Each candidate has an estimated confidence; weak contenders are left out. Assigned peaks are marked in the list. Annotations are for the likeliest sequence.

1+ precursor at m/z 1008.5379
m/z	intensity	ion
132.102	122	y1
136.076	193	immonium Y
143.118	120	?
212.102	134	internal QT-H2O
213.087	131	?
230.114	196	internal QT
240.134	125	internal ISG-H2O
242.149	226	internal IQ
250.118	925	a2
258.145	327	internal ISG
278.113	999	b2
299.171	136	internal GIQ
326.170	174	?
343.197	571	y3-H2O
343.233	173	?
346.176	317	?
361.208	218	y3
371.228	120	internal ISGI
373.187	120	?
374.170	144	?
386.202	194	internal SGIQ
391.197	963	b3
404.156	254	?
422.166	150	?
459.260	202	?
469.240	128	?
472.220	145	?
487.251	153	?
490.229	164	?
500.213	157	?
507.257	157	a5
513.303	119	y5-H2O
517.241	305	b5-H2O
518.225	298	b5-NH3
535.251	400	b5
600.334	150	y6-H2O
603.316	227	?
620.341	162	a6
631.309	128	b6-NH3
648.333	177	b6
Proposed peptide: NYISGIQTI
Chance of being right: 99%
Modified residues: none; Error: +1.8 ppm; From protein: Splicing factor 3B subunit 3 (SF3B3, Q15393); Position in protein: 988-996; Precursor neutral mass: 1007.531 Da

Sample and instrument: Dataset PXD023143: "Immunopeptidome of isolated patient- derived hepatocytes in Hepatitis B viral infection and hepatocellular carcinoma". Material from Homo sapiens was analysed. Sample conditions: extract: HLA-I bound peptides (immunoprecipitation). No digest: the peptides were measured without adding a protease. The instrument in this experiment was Orbitrap Fusion Lumos; ions were fragmented by HCD.